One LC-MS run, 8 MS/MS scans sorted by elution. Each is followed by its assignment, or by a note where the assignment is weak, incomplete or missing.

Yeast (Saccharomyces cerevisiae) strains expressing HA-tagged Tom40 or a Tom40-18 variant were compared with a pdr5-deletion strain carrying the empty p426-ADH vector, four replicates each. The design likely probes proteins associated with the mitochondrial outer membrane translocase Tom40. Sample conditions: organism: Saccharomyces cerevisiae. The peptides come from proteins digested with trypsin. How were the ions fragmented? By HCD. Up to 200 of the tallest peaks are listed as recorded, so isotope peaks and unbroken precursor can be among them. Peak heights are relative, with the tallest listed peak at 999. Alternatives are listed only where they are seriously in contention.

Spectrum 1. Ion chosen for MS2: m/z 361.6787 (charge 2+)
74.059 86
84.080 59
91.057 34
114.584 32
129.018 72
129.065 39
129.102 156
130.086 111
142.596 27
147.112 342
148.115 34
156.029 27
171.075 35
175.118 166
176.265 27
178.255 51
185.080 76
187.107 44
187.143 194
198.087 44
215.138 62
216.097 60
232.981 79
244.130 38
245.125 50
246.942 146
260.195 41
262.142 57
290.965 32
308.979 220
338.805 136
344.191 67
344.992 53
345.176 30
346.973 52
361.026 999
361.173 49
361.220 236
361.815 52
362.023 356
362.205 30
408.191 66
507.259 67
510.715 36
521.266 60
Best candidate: not identified

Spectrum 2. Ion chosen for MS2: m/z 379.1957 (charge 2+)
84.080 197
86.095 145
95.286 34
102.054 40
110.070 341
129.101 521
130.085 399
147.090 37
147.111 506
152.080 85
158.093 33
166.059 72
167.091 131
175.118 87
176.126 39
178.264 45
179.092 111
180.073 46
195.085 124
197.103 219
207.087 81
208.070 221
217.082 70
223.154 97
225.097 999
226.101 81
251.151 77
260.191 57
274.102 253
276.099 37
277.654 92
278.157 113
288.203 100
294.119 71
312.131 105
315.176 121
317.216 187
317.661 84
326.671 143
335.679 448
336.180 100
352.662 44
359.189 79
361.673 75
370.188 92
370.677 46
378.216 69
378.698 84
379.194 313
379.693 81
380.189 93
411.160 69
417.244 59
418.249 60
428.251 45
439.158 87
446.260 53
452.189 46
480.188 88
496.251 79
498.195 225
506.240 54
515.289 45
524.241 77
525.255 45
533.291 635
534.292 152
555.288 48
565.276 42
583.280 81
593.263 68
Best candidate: SHSEGLK (confidence 0.95)
Modifications: none | Precursor error: +0.3 ppm | Bond coverage: 6 of 6 | Stretches of unproven order: none
Fragment assignments:
m/z 84.08: imm. K-NH3
m/z 86.10: imm. L/I
m/z 102.05: imm. E
m/z 110.07: imm. H
m/z 129.10: y1-H2O
m/z 130.09: y1-NH3
m/z 147.11: y1
m/z 197.10: a2
m/z 207.09: b2-H2O
m/z 217.08: internal SE
m/z 225.10: b2
m/z 226.10: b2 iso1
m/z 260.19: y2
m/z 274.10: internal SEG
m/z 294.12: b3-H2O
m/z 312.13: b3
m/z 317.22: y3
m/z 326.67: y6-H2O 2+
m/z 335.68: y6 2+
m/z 336.18: y6 2+ iso1
m/z 370.19: p-H2O 2+
m/z 370.68: p-NH3 2+
m/z 379.19: p 2+
m/z 379.69: p 2+ iso1
m/z 411.16: internal HSEG
m/z 428.25: y4-H2O
m/z 446.26: y4
m/z 480.19: b5-H2O
m/z 498.20: b5
m/z 515.29: y5-H2O
m/z 533.29: y5
m/z 534.29: y5 iso1
m/z 593.26: b6-H2O

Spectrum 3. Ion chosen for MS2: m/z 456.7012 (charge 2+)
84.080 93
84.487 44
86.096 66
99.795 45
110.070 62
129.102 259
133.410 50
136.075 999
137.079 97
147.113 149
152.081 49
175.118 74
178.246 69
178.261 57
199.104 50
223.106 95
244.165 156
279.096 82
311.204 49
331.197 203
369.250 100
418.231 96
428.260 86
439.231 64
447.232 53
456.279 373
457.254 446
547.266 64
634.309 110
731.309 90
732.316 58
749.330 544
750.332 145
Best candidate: YDSSEPSK (confidence 0.90)
Modifications: none | Precursor error: +0.7 ppm | Bond coverage: 5 of 7 | Stretches of unproven order: S4-E5, P6-S7
Fragment assignments:
m/z 84.08: imm. K-NH3
m/z 129.10: y1-H2O
m/z 136.08: imm. Y
m/z 137.08: imm. Y iso1
m/z 147.11: y1
m/z 279.10: b2
m/z 331.20: y3
m/z 547.27: y5
m/z 634.31: y6
m/z 749.33: y7
m/z 750.33: y7 iso1

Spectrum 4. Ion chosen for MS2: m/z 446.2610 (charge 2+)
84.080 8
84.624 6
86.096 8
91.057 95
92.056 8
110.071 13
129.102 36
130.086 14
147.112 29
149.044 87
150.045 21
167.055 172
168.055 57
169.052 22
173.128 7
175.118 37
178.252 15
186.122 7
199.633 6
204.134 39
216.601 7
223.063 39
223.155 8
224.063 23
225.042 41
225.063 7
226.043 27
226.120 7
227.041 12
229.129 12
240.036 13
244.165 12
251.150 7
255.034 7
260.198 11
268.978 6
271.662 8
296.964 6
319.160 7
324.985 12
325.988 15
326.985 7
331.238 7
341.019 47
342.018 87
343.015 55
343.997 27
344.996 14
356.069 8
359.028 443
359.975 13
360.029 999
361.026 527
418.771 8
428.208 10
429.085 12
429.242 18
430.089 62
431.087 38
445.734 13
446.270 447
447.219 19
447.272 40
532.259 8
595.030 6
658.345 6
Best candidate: no reliable match

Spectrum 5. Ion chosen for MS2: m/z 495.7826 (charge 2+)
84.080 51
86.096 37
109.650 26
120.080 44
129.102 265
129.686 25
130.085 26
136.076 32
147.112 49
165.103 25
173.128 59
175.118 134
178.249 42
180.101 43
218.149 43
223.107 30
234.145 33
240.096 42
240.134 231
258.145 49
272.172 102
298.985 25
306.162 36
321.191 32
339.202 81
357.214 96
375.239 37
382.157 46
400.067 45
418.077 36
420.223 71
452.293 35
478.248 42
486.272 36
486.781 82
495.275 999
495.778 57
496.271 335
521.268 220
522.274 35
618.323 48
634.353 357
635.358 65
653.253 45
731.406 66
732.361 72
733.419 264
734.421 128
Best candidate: no reliable match

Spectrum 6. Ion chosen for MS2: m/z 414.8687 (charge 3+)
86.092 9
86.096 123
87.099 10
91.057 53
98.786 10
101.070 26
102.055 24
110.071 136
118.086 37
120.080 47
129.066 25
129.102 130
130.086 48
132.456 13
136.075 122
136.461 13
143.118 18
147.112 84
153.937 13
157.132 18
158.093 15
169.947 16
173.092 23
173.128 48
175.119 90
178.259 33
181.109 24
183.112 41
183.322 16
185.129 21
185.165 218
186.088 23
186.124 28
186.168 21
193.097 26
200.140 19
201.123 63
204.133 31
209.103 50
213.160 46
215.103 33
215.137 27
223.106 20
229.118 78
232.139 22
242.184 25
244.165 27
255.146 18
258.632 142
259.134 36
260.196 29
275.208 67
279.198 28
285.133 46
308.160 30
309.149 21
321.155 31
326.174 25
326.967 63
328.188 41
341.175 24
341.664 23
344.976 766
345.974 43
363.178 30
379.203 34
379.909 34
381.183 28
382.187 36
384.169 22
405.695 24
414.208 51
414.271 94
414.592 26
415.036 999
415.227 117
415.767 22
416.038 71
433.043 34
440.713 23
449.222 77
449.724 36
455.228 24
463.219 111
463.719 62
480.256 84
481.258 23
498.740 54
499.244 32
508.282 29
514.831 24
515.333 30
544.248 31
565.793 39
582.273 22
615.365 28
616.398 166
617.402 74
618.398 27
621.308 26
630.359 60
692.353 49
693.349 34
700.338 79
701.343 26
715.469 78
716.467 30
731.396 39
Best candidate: HKDYPFHAEV (confidence 0.80)
Fragment assignments:
m/z 102.06: imm. E
m/z 110.07: imm. H
m/z 118.09: y1
m/z 120.08: imm. F
m/z 136.08: imm. Y
m/z 229.12: y2-H2O
m/z 321.16: b5 2+
m/z 341.18: y6-H2O 2+
m/z 363.18: b3-H2O
m/z 381.18: b3
m/z 455.23: y4
m/z 463.22: b7 2+
m/z 463.72: b7 2+ iso1
m/z 498.74: b8 2+
m/z 499.24: b8 2+ iso1
m/z 544.25: b4

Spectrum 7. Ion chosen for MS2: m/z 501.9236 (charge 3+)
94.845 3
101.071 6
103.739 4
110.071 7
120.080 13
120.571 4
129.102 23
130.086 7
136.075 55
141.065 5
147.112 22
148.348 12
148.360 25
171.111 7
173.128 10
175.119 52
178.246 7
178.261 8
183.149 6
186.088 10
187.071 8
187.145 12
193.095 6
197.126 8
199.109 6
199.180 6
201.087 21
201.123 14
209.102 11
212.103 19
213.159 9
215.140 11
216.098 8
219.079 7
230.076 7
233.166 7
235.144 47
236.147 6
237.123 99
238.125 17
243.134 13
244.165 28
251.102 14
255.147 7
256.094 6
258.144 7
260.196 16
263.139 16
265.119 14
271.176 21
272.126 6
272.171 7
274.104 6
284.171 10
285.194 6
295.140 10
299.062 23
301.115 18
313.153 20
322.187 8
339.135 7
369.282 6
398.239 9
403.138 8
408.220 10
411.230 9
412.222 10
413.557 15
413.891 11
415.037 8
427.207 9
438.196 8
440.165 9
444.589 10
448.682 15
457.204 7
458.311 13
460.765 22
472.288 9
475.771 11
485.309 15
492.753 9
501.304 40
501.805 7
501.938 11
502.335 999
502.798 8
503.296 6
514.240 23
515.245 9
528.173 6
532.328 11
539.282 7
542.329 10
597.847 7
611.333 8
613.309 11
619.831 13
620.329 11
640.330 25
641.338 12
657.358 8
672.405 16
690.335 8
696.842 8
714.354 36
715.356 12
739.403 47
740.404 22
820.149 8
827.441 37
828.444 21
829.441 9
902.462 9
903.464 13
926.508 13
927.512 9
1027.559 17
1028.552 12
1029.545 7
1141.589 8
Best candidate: not identified
Seems to contain ions of: TYPNTVLTVSHDR, 3+, precursor 501.59. Ions: y1 175.12, b2 265.12, y3 427.21, y4 514.24, y5 613.31, y6 714.35, y7 827.44, y8 926.51, y9 1027.56, y10 1141.59

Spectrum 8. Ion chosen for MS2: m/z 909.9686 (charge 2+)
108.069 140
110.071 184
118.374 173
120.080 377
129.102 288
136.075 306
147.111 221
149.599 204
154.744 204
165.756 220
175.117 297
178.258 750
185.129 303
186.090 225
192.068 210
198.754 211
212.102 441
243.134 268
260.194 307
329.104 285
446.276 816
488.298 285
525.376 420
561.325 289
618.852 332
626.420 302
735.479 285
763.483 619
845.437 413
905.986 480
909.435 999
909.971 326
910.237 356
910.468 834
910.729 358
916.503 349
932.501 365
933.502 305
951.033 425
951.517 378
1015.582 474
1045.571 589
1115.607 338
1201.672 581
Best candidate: LASQM(ox)QEVEEIVWLK (confidence 0.90)
Modifications: oxidation on M5 | Precursor error: -0.4 ppm | Bond coverage: 6 of 14 | Stretches of unproven order: L1-A2, S3-E7, E9-V12
Fragment assignments:
m/z 129.10: y1-H2O
m/z 147.11: y1
m/z 185.13: b2
m/z 260.19: y2
m/z 446.28: y3
m/z 916.50: y7
m/z 1015.58: y8